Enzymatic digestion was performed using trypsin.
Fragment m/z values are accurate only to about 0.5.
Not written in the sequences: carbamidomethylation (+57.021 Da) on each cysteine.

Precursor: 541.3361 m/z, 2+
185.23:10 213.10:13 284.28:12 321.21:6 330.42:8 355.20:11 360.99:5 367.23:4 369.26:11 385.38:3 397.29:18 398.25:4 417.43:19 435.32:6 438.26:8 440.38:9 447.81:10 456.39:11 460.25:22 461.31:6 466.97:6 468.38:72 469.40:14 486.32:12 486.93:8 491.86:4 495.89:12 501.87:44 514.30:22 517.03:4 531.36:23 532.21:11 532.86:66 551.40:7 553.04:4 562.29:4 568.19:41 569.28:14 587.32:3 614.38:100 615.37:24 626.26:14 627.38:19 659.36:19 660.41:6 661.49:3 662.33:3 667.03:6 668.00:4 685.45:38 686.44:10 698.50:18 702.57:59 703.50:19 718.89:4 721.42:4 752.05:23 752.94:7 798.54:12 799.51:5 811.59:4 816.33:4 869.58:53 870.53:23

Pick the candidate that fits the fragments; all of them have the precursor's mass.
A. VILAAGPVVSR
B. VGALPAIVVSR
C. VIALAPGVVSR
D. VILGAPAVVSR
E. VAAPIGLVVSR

Answer: C, VIALAPGVVSR. Matched b and y ions by option: 11 for A, 5 for B, 14 for C, 9 for D and 5 for E.

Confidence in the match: very high, 99%
What each peak is: y4 460.25; y6 614.38; y7 685.45; y8 798.54; y9 869.58; y9++ 435.32; y10++ 491.86; b2 213.10; b3 284.28; b4 397.29; b5 468.38; b8 721.42; a2 185.23; a4 369.26; a5 440.38; b4 iso1 398.25; y4 iso1 461.31; b5 iso1 469.40; y6 iso1 615.37; y7 iso1 686.44; y8 iso1 799.51; y9 iso1 870.53